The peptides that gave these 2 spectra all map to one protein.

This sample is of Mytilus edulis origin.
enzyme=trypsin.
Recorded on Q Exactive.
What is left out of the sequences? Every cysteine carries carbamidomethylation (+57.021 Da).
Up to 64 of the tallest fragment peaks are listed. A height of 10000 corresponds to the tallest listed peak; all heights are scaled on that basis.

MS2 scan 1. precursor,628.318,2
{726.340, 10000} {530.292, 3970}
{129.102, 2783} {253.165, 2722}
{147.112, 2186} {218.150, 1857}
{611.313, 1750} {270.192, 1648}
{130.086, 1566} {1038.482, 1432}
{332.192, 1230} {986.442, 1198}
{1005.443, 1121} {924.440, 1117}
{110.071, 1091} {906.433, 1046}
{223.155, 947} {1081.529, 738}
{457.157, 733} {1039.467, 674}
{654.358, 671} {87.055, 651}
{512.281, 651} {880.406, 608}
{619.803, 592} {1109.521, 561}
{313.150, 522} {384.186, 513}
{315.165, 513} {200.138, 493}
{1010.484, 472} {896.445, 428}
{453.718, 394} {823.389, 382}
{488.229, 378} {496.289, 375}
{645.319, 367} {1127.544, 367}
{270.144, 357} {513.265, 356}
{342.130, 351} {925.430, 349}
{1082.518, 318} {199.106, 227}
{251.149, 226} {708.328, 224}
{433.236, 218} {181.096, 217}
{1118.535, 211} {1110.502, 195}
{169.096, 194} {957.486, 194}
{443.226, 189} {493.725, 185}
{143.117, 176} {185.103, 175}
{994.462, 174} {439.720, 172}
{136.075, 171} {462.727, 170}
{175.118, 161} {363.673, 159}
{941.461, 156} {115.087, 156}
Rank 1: IRPEDDPTNAK
Confidence: 99%
Next best: -
Fragment annotation:
- y1, 147.112
- y2, 218.150
- y3, 332.192
- y4, 433.236
- y5, 530.292
- y6, 645.319
- y9, 986.442
- y9^2, 493.725
- b2, 270.192
- b4, 496.289
- b5, 611.313
- b6, 726.340
- b6^2, 363.673
- b7, 823.389
- b8, 924.440
- b8^2, 462.727
- b9, 1038.482
- b10, 1109.521
- y1-H2O, 129.102
- y1-NH3, 130.086
- y2-H2O, 200.138
- y3-NH3, 315.165
- y5-H2O, 512.281
- y5-NH3, 513.265
- b2-NH3, 253.165
- b6-H2O, 708.328
- b8-H2O, 906.433
- b8-H2O^2, 453.718
- a8, 896.445
- a9, 1010.484
- a10, 1081.529
- prec-NH3^2, 619.803
- int(PT-H2O), 181.096
- int(PT), 199.106
- int(PTN), 313.150
- int(PED), 342.130
- int(PTNA), 384.186
- int(PEDD), 457.157
- N immonium, 87.055

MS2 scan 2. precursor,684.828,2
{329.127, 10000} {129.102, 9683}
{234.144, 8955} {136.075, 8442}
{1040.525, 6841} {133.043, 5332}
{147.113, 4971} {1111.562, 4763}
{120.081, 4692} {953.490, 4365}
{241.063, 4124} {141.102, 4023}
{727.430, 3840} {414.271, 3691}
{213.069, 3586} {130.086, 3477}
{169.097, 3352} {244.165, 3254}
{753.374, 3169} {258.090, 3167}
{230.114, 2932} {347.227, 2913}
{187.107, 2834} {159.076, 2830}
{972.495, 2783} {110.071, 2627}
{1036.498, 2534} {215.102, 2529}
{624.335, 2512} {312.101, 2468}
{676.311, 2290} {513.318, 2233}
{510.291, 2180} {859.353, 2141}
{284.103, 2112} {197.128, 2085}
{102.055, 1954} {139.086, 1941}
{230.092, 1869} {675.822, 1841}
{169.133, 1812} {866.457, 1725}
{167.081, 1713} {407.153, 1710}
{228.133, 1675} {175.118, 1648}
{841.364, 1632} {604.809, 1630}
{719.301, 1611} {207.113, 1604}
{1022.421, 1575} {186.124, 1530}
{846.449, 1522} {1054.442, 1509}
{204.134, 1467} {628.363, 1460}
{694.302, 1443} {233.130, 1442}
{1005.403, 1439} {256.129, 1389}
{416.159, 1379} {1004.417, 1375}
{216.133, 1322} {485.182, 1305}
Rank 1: CPASSLENYISK
Confidence: 99%
Next best: -
Fragment annotation:
- y1, 147.113
- y2, 234.144
- y3, 347.227
- y4, 510.291
- y5, 624.335
- y6, 753.374
- y7, 866.457
- y8, 953.490
- y9, 1040.525
- y10, 1111.562
- y11^2, 604.809
- b2, 258.090
- b3, 329.127
- b4, 416.159
- b8, 859.353
- b9, 1022.421
- y1-H2O, 129.102
- y1-NH3, 130.086
- y2-H2O, 216.133
- b5-H2O, 485.182
- b9-H2O, 1004.417
- b9-NH3, 1005.403
- a1, 133.043
- a2, 230.092
- prec-H2O^2, 675.822
- prec-NH3^2, 676.311
- int(PA-CO), 141.102
- int(AS), 159.076
- int(PA), 169.097
- int(PAS), 256.129
- int(ENY), 407.153
- E immonium, 102.055
- Y immonium, 136.075

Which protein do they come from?
GRIN (MEDL_47377, A0A8S3TM85).

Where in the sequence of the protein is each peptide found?
IRPEDDPTNAK (149-159), CPASSLENYISK (366-377).

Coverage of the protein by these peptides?
Together they cover 23 out of 462 residues (5%).